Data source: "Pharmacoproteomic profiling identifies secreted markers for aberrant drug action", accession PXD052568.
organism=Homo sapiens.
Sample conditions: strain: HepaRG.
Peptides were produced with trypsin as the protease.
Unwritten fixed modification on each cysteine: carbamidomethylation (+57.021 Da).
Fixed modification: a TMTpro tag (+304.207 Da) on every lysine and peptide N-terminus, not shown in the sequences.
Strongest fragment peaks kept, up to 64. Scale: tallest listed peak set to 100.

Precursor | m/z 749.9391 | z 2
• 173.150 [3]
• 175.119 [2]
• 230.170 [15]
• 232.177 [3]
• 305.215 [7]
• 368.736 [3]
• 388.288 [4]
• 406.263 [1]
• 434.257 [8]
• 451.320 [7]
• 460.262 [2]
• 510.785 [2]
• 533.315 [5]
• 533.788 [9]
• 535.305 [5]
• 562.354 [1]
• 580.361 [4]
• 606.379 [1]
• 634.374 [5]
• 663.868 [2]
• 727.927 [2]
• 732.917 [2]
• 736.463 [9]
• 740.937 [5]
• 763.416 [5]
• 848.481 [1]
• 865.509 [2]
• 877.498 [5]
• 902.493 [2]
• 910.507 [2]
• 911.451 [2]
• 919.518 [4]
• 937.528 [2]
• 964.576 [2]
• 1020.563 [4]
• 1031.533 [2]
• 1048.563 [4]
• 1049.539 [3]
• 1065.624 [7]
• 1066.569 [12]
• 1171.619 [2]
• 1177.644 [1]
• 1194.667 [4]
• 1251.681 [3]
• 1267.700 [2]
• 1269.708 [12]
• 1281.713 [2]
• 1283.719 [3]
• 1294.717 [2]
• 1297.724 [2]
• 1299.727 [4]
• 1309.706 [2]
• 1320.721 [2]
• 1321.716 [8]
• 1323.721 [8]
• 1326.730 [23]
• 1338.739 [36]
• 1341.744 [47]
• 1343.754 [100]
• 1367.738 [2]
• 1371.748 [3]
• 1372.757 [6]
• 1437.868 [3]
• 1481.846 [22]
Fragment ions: [(451.320, "y1"), (580.361, "y2"), (736.463, "y3"), (865.509, "y4"), (964.576, "y5"), (1065.624, "y6"), (533.315, "y6++"), (434.257, "b1"), (535.305, "b2"), (634.374, "b3"), (763.416, "b4"), (919.518, "b5"), (460.262, "b5++"), (1048.563, "b6"), (562.354, "y2-H2O"), (848.481, "y4-NH3"), (902.493, "b5-NH3"), (1031.533, "b6-NH3"), (406.263, "a1"), (606.379, "a3"), (1020.563, "a6"), (740.937, "p-H2O++"), (305.215, "tag ion")]
Candidate: ETVEREK, 0.99
Modified residues: only the fixed ones | Mass error: -0.8 ppm | Matched intensity: 20% | Cleavages seen: 6 of 6 | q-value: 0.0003 | From protein: Ezrin (EZR, P15311) | Order not fixed by the main ion series: none